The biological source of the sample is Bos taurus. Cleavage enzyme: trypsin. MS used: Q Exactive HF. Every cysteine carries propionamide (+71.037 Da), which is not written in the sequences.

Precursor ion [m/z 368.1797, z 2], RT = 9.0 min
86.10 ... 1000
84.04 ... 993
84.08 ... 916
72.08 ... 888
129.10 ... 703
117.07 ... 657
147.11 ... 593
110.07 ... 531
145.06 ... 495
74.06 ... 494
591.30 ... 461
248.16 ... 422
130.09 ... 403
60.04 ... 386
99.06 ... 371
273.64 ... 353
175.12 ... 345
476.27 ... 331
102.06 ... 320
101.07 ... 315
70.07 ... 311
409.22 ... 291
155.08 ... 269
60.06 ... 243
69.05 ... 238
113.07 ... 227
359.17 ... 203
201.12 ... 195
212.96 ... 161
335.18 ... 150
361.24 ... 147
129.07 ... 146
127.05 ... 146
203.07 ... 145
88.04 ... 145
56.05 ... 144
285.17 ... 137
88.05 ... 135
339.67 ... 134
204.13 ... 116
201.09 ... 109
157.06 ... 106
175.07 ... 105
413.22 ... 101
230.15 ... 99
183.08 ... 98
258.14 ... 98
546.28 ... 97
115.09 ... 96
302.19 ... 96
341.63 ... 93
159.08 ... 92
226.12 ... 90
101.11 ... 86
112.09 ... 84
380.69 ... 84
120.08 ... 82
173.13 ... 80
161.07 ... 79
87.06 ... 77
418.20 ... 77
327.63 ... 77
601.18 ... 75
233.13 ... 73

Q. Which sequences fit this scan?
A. GSDDITK, 99%

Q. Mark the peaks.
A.
mz,ion
86.10,Imm-L/I
84.08,Imm-K-17
129.10,y(1)-18
117.07,a(2)
147.11,y(1)
145.06,b(2)
74.06,Imm-T
591.30,y(5)
248.16,y(2)
130.09,y(1)-17
60.04,Imm-S
476.27,y(4)
359.17,parent-18^2
361.24,y(3)
127.05,b(2)-18
88.04,Imm-D
339.67,y(6)^2
230.15,y(2)-18
101.11,Imm-K